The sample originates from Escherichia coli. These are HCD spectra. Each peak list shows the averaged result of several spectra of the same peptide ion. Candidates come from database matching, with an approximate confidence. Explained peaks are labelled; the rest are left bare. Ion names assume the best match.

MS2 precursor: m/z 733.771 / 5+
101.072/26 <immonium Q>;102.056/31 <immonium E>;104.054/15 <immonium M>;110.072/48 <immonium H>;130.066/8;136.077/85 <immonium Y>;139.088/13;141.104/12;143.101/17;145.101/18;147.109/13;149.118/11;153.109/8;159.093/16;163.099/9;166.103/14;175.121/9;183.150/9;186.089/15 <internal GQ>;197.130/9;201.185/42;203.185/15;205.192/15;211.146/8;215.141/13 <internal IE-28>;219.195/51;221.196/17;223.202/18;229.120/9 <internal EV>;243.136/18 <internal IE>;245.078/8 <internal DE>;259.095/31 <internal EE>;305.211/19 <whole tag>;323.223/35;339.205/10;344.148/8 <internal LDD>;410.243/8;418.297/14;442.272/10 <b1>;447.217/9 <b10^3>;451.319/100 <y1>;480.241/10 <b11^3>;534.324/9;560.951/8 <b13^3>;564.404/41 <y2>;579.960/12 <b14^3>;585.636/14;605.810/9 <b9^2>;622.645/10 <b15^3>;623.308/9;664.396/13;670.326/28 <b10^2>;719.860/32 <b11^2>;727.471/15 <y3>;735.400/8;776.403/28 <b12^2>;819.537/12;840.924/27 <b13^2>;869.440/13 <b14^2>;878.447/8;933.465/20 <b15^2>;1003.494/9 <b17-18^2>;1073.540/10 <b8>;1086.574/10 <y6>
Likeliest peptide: [+304.2054]-HMTADAAAHEVIEGQASALEELDDEYLK[+304.2054]
Conf.: 0.90
Alternatives: nothing close
Modifications: an iTRAQ 8-plex tag on the N-terminus and an iTRAQ 8-plex tag on K28; Chemical formula: C144[13C]14H250N40[15N]2O55S; Backbone bonds with an ion: 13 of 27; Taxon: Escherichia coli; Order not fixed by the main ion series: M2-A8, A16-L22, D23-E25